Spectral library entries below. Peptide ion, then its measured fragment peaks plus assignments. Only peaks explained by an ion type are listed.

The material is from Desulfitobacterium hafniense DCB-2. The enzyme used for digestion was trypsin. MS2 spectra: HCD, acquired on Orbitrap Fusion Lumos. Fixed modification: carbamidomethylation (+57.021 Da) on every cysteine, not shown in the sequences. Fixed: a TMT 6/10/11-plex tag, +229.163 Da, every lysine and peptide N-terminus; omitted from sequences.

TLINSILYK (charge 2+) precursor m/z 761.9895
(136.077 4) immonium Y
(202.083 7) internal NS
(230.172 100) tag ion
(297.158 5) internal INS-H2O
(303.225 23) a1+
(315.168 10) internal INS
(331.220 73) b1+
(376.278 44) y1+
(416.310 20) a2+
(426.295 10) b2-H2O+
(428.253 7) internal LINS
(444.305 76) b2+
(529.395 10) a3+
(539.343 49) y2+
(557.389 45) b3+
(652.427 58) y3+
(671.433 32) b4+
(730.469 17) a5+
(740.455 16) b5-H2O+
(752.982 5) parent-H2O++
(753.477 8) parent-NH3++
(758.465 52) b5+
(765.512 20) y4+
(843.555 16) a6+
(852.544 25) y5+
(871.550 41) b6+
(956.640 4) a7+
(966.588 33) y6+
(984.634 40) b7+
(1079.672 20) y7+
(1147.698 13) b8+
(1192.756 16) y8+
Confidence: 99%

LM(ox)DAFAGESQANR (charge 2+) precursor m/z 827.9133
(120.082 8) immonium F
(158.094 8) y1-NH3+
(175.120 29) y1+
(230.172 93) tag ion
(258.110 5) internal AGE
(272.138 13) y2-NH3+
(289.164 8) y2+
(315.262 45) a1+
(343.175 5) y3-NH3+
(343.257 31) b1+
(360.202 5) y3+
(426.295 8) b2-CH4SO+
(488.261 9) y4+
(541.323 53) b3-CH4SO+
(558.267 6) y5-NH3+
(575.294 31) y5+
(605.321 10) b3+
(612.361 24) b4-CH4SO+
(676.360 8) b4+
(759.429 25) b5-CH4SO+
(761.360 13) y7+
(795.913 100) parent-CH4SO++
(823.429 9) b5+
(830.468 20) b6-CH4SO+
(832.396 15) y8+
(887.489 17) b7-CH4SO+
(894.466 6) b6+
(962.441 5) y9-NH3+
(979.466 15) y9+
(1016.532 17) b8-CH4SO+
(1033.477 7) y10-NH3+
(1050.504 94) y10+
(1103.565 9) b9-CH4SO+
(1148.504 5) y11-NH3+
(1165.531 24) y11+
(1248.568 43) y12-CH4SO+
Confidence: 99%